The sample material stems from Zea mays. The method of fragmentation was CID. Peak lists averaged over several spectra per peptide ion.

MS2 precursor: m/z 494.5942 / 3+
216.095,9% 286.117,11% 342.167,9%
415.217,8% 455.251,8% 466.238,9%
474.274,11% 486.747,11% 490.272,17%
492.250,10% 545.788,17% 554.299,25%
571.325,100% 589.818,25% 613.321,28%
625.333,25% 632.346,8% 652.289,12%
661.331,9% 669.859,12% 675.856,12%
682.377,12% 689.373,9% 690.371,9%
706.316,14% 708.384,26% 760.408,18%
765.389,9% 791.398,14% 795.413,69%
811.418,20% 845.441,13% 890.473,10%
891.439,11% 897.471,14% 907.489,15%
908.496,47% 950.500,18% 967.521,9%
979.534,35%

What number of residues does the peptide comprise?
13 residues in total.

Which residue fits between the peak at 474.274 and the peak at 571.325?
The step is 97.051; proline (P) has residue mass 97.053 and matches it.

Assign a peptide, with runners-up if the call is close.
MTAAQALSHPWIR
Probability correct: 99%

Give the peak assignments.
b3-H2O 286.117, int(AAQA) 342.167, y3 474.274, y8 2+ 490.272, y9-NH3 2+ 545.788, y9 2+ 554.299, y4 571.325, y10 2+ 589.818, y11 2+ 625.333, y12 2+ 675.856, y5 708.384, y6 795.413, y7 908.496, y8 979.534

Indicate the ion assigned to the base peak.
The ion y4 gives the peak at m/z 571.325; it corresponds to the last 4 residues (PWIR), charge 1+.

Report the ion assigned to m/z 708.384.
At m/z 708.384 the ion is y5, which denotes the last 5 residues (HPWIR), charge 1+.